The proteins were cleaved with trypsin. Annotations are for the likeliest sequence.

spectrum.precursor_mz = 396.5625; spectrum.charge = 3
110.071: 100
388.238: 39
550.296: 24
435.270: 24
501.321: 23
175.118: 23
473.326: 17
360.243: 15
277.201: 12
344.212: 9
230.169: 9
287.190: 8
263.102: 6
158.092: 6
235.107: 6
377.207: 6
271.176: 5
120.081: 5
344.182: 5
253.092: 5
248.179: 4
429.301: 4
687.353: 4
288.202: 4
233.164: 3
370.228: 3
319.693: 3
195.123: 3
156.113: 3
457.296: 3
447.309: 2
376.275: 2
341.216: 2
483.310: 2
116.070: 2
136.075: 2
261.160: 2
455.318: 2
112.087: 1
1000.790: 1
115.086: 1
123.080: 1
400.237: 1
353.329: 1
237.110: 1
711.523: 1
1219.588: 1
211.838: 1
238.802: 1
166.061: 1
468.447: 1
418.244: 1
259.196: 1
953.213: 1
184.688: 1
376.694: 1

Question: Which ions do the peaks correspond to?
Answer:
y1 +R: 175.118
y2 +L: 288.202
y3 +F: 435.270
y4 +D: 550.296
y5 +H: 687.353
y5++: 344.182
b1 +(tmt)-G: 287.190
b2 +T: 388.238
b3 +L: 501.321
b4++ +H: 319.693
b5++ +D: 377.207
y1-NH3: 158.092
y2-NH3: 271.176
y3-NH3: 418.244
b2-H2O: 370.228
b3-H2O: 483.310
a1: 259.196
a2: 360.243
a3: 473.326
int(FL-CO): 233.164
int(DF-CO): 235.107
int(HD): 253.092
int(FL): 261.160
int(DF): 263.102
H immonium: 110.071
R-NH3 immonium: 112.087
F immonium: 120.081
cleaved tag: 230.169

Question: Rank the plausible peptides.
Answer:
* (tmt)-GTLHDFLR, very high

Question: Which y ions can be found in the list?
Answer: y1, y2, y3, y4 and y5.

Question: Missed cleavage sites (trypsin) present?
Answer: None.

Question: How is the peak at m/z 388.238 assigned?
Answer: The ion at m/z 388.238 is b2, corresponding to the first 2 residues (GT), charge 1+.

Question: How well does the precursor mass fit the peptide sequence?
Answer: The theoretical value, m/z 396.5627, yields a relative error of -0.4 ppm.